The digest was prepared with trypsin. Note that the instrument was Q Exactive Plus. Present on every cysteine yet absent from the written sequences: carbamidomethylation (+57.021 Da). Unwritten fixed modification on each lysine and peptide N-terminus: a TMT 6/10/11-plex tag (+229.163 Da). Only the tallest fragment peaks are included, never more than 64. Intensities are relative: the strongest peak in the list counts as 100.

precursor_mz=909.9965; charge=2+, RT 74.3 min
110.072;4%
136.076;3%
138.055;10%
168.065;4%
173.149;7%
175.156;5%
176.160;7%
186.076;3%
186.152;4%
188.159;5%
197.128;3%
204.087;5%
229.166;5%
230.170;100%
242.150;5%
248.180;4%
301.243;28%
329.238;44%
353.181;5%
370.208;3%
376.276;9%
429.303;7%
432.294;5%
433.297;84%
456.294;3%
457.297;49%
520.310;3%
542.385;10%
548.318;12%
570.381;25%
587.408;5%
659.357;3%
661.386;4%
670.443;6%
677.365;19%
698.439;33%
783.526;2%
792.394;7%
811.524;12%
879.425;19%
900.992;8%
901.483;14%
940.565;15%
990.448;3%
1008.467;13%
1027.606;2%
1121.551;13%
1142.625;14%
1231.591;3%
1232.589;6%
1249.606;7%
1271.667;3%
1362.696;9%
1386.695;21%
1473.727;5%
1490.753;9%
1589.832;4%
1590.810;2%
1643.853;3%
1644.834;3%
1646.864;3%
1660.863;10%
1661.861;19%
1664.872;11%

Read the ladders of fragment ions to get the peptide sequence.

Precursor: m/z 909.9965; charge: 2+; neutral mass: 1817.978 Da.

Stepping through the y ions from the C-terminus, beginning from water plus a proton (19.018):
y1 376.276: +357.258 = K(+229.16)
y2 433.297: +57.021 = G
y3 548.318: +115.021 = D
y4 677.365: +129.047 = E
y5 792.394: +115.029 = D
y6 879.425: +87.031 = S
y7 1008.467: +129.042 = E
y8 1121.551: +113.084 = L/I
y9 1249.606: +128.055 = Q
y10 1362.696: +113.090 = L/I
y11 1490.753: +128.057 = Q
End of the y ladder to MH+: 328.23 = V with the terminal +229.16

b ladder (N-terminus first), start = proton (1.007):
b1 329.238: +328.231 = V with the terminal +229.16
b2 457.297: +128.059 = Q
b3 570.381: +113.084 = L/I
b4 698.439: +128.058 = Q
b5 811.524: +113.085 = L/I
b6 940.565: +129.041 = E
b7 1027.606: +87.041 = S
b8 1142.625: +115.019 = D
b9 1271.667: +129.042 = E
b10 1386.695: +115.028 = D
Delta (MH+ - H2O - last b): 414.28 = a gap that may be G + K(+229.16) (this step gives no order)

Sequence matched: VQLQLESDEDGK (theoretical mass 1817.978 Da). The masses do not tell L from I, so that choice is not read from the ladders.

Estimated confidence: 99%
What each peak is: 376.28: y1 | 433.30: y2 | 548.32: y3 | 677.37: y4 | 792.39: y5 | 879.43: y6 | 1008.47: y7 | 1121.55: y8 | 1249.61: y9 | 1362.70: y10 | 1490.75: y11 | 329.24: b1 | 457.30: b2 | 570.38: b3 | 698.44: b4 | 811.52: b5 | 940.57: b6 | 1027.61: b7 | 1142.63: b8 | 1271.67: b9 | 1386.70: b10 | 659.36: y4-H2O | 990.45: y7-H2O | 1231.59: y9-H2O | 1232.59: y9-NH3 | 1473.73: y11-NH3 | 301.24: a1 | 429.30: a2 | 542.39: a3 | 670.44: a4 | 783.53: a5 | 900.99: parent-H2O++ | 901.48: parent-NH3++ | 242.15: internal-QL | 370.21: internal-QLQ | 230.17: intact tag